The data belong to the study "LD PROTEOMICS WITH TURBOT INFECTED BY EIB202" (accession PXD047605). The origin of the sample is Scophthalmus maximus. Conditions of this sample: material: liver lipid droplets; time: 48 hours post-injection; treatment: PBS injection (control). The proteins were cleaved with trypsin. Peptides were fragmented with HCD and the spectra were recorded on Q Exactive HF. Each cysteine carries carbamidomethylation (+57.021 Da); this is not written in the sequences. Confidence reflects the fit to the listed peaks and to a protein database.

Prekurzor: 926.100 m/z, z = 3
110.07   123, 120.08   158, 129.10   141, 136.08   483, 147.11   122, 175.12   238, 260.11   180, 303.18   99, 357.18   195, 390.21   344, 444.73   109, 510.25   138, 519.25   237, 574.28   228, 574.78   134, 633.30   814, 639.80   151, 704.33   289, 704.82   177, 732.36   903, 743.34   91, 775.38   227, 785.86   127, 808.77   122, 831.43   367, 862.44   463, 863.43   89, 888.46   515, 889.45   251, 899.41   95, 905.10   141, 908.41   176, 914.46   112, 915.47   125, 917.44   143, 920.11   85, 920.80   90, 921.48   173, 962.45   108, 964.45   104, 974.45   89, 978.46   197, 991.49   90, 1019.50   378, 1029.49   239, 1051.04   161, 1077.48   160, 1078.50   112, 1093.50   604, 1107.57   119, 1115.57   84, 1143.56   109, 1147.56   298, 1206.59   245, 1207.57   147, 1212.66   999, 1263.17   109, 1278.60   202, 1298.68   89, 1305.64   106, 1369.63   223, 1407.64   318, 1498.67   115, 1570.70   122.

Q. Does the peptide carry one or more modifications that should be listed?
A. Yes, as follows: oxidation on M16.

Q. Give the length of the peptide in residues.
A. The peptide is 23 residues long.

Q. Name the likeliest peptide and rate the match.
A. GRPTYEALMQMEYLDM[+15.9949]VVNESQR (very strong)

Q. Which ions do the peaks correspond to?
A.
mz,ion
136.08,immonium Y
175.12,y_1
260.11,internal-MQ
303.18,y_2
390.21,y_3
444.73,b_8^2+
510.25,b_9^2+
519.25,y_4
574.28,b_10^2+
633.30,y_5
639.80,b_11^2+
704.33,b_6
732.36,y_6
775.38,b_7
785.86,b_13^2+
831.43,y_7
888.46,b_8
920.11,precursor-H2O^3+
978.46,y_8
1019.50,b_9
1029.49,y_9-CH4SO
1093.50,y_9
1147.56,b_10
1206.59,y_10
1278.60,b_11
1305.64,y_11-CH4SO
1369.63,y_11
1407.64,b_12
1498.67,y_12
1570.70,b_13

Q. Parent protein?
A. Cytochrome P450 3A (LOC118317276, A0A8D3DGU5), residues 373 to 395; number of other genes with the same peptide: 4.

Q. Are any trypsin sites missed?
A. No missed sites.

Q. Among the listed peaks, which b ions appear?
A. b6, b7, b8, b9, b10, b11, b12 and b13.

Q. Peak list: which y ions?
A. y1, y2, y3, y4, y5, y6, y7, y8, y9, y10, y11 and y12.